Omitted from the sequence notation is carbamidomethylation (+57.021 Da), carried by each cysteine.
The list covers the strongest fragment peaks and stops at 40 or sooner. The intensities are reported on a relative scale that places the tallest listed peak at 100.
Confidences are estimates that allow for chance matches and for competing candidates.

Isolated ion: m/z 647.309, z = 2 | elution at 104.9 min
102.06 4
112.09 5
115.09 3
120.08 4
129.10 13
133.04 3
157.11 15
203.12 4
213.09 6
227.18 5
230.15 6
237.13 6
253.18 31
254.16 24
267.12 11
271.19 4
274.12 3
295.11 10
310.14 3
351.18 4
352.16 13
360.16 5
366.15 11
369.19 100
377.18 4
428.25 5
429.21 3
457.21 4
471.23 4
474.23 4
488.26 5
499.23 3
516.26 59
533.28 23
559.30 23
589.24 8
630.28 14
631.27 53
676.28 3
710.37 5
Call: unidentified
Measured neutral mass: 1292.603 Da

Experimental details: Organism: Rattus norvegicus. Sample conditions: strain: Wistar; material: cerebrospinal fluid extracellular vesicles; extract: size-exclusion EV isolation, RIPA lysis, tryptic digest. Protein digestion was performed with trypsin. Note that the instrument was Q Exactive HF-X.